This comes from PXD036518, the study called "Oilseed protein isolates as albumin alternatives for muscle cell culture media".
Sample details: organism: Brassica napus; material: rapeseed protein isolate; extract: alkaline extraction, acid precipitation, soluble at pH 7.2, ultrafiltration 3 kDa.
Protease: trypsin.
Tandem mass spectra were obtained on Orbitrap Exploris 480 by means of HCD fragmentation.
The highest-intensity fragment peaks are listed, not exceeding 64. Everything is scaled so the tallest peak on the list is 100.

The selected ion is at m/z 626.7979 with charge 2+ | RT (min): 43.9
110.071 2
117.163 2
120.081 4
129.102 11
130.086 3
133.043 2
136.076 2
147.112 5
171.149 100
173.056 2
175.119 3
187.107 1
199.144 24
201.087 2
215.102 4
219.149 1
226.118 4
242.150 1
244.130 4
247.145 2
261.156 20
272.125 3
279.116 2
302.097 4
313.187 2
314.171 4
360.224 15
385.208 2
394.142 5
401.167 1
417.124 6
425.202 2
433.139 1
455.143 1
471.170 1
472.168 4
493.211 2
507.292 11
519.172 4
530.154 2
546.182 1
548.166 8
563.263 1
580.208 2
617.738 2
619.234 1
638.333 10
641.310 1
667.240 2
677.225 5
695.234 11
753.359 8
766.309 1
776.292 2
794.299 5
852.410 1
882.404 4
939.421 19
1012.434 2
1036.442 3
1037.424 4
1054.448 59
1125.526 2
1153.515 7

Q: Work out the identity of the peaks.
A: 147.112 y1 | 261.156 y2 | 360.224 y3 | 507.292 y4 | 638.333 y5 | 753.359 y6 | 882.404 y7 | 939.421 y8 | 1054.448 y9 | 1153.515 y10 | 199.144 b2 | 314.171 b3 | 129.102 y1-H2O | 130.086 y1-NH3 | 244.130 y2-NH3 | 1036.442 y9-H2O | 1037.424 y9-NH3 | 171.149 a2 | 173.056 DG internal | 187.107 VD-CO internal | 215.102 VD internal | 219.149 FV-CO internal | 247.145 FV internal | 272.125 VDG internal | 279.116 MF internal | 302.097 DGE internal | 394.142 DMF internal | 401.167 VDGE internal | 417.124 DGED internal | 433.139 GEDM internal | 493.211 DMFV internal | 120.081 imm F

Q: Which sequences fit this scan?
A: VVDGEDMFVNK (almost certain)

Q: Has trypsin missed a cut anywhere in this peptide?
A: No, none.

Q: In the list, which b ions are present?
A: b2 and b3.

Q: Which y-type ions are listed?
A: y1, y2, y3, y4, y5, y6, y7, y8, y9 and y10.

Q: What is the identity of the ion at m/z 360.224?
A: That's y3 at m/z 360.224, in other words the last 3 residues (VNK), charge 1+.